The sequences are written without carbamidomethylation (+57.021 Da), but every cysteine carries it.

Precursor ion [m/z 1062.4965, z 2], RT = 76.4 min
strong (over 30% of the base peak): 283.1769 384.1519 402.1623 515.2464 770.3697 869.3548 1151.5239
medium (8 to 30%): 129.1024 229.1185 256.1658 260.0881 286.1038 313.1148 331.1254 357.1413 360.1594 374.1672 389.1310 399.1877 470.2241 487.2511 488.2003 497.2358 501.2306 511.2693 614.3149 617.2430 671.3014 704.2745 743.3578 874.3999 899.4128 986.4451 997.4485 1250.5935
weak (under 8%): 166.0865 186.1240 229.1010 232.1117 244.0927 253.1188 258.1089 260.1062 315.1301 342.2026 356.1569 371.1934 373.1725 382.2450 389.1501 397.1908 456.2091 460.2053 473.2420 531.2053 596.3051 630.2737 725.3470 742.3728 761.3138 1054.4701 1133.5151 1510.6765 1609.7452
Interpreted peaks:
* 166.0865 = y1
* 253.1188 = y2
* 869.3548 = y7
* 997.4485 = y8
* 1054.4701 = y9
* 1151.5239 = y10
* 1250.5935 = y11
* 1510.6765 = y13
* 1609.7452 = y14
* 260.0881 = b3
* 331.1254 = b4
* 402.1623 = b5
* 515.2464 = b6
* 614.3149 = b7
* 743.3578 = b8
* 874.3999 = b9
* 742.3728 = b15^2
* 1133.5151 = y10-H2O
* 313.1148 = b4-H2O
* 384.1519 = b5-H2O
* 497.2358 = b6-H2O
* 596.3051 = b7-H2O
* 725.3470 = b8-H2O
* 374.1672 = a5
* 487.2511 = a6
* 186.1240 = GK internal
* 229.1010 = PM internal
* 229.1185 = VE internal
* 232.1117 = CV-CO internal
* 244.0927 = GDA internal
* 256.1658 = AAI internal
* 258.1089 = DAA internal
* 260.1062 = CV internal
* 283.1769 = PGK internal
* 315.1301 = GDAA internal
* 342.2026 = IVE internal
* 360.1594 = VEM internal
* 371.1934 = DAAI internal
* 382.2450 = VPGK internal
* 389.1310 = PMC internal
* 389.1501 = CVE internal
* 473.2420 = IVEM internal
* 488.2003 = PMCV internal
* 511.2693 = PGKPM internal
* 617.2430 = PMCVE internal
* 671.3014 = PGKPMC internal
* 704.2745 = PMCVES internal
Putative peptide: SGDAAIVEMVPGKPMCVESF
ID confidence: confident
Close rivals: nothing close
Modifications: only the fixed ones
Formula: C91H146N22O30S3
Monoisotopic mass: 2122.9737 Da
Share of listed intensity explained: 81%
Source protein: Elongation factor 1-alpha 2 (EEF1A2, Q05639)
Location: 396-415
Taxon: Homo sapiens
Measured neutral mass: 2122.978 Da

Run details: The sample was prepared from Homo sapiens. Sample details: clinical group: histologically normal; time: adult; material: frontal cortex; extract: basic reversed-phase peptide fractionation; method: basic reversed-phase fractionation, LTQ Orbitrap Elite; fraction: 09. The peptide ions were fragmented by HCD.